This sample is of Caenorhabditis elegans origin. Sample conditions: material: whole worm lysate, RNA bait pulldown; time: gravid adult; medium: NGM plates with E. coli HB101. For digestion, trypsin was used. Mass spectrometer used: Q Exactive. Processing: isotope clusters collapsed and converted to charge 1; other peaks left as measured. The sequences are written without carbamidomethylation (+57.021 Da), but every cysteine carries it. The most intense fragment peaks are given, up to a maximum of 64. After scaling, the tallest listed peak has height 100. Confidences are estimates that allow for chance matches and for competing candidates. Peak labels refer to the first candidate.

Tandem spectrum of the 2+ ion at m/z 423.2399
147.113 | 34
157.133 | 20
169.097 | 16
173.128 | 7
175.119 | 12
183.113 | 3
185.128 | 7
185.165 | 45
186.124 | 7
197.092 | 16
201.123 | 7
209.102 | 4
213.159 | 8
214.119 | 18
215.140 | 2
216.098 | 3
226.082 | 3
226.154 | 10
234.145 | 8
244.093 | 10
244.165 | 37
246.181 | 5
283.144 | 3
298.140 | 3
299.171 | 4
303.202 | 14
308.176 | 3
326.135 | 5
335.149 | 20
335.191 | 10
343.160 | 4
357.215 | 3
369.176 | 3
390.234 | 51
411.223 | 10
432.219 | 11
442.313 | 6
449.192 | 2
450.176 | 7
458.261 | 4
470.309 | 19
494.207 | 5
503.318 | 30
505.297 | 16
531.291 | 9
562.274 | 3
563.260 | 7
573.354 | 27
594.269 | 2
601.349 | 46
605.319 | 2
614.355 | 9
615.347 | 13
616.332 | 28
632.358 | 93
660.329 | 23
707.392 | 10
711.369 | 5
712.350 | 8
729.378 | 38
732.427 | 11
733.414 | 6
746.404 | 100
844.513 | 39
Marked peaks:
| m/z | ion |
|---|---|
| 147.113 | y1 +K |
| 246.181 | y2 +V |
| 303.202 | y3 +G |
| 390.234 | y4 +S |
| 503.318 | y5 +L |
| 632.358 | y6 +E |
| 746.404 | y7 +N |
| 214.119 | b2 +VN |
| 343.160 | b3 +E |
| 614.355 | y6-18 |
| 729.378 | y7-17 |
| 197.092 | b2-17 |
| 326.135 | b3-17 |
| 186.124 | a2 |
| 173.128 | internal LS-28 |
| 183.113 | internal LS-18 |
| 201.123 | internal LS |
| 216.098 | internal NE-28 |
| 226.082 | internal NE-18 |
| 244.093 | internal NE |
| 357.215 | internal LSGV |
Hits:
  VNELSGVK [high]
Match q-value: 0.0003
Neutral mass: 844.465 Da
Residues the ladder does not order: none